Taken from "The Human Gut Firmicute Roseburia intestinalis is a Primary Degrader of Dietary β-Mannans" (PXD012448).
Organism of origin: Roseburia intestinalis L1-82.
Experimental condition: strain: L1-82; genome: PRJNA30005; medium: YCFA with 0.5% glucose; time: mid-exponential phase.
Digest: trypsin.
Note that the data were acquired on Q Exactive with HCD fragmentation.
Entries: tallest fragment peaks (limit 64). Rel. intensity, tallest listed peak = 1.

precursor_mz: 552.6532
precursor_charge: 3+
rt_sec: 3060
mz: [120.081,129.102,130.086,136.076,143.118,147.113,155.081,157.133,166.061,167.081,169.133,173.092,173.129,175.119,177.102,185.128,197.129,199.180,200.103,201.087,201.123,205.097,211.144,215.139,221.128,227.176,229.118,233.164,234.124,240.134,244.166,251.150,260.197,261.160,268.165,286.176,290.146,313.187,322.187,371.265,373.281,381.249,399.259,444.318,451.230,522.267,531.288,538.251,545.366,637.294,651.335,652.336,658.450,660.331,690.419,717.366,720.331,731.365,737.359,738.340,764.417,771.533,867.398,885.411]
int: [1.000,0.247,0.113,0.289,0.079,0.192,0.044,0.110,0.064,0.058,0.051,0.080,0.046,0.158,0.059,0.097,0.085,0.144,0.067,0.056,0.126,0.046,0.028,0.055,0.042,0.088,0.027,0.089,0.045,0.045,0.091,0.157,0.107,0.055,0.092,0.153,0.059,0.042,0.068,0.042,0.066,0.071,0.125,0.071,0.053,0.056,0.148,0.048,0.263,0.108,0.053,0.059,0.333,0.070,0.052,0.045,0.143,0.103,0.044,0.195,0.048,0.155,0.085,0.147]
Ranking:
1. IHAEADTFLLTALLK [0.99]
Modifications: none
Chemical formula: C77H126N18O22
Matched intensity: 69%
Backbone bonds with an ion: 13 of 14
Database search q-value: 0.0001
Organism: Roseburia intestinalis
Neutral mass: 1654.938 Da
Order not shown by the fragments: I1-H2
Ion assignments:
- F immonium, 120.081
- y1-H2O, 129.102
- y1-NH3, 130.086
- y1, 147.113
- TA-H2O internal, 155.081
- AL-CO internal, 157.133
- TA internal, 173.092
- AL internal, 185.128
- LT-H2O internal, 197.129
- LL-CO internal, 199.180
- AE internal, 201.087
- LT internal, 215.139
- LL internal, 227.176
- FL-CO internal, 233.164
- b2, 251.150
- y2, 260.197
- FL internal, 261.160
- LTA-H2O internal, 268.165
- LTA internal, 286.176
- b3, 322.187
- y3, 373.281
- LLTA internal, 399.259
- y4, 444.318
- b4, 451.230
- b5, 522.267
- y5, 545.366
- b6, 637.294
- y6, 658.450
- b7-H2O, 720.331
- b7, 738.340
- y7, 771.533
- b8-H2O, 867.398
- b8, 885.411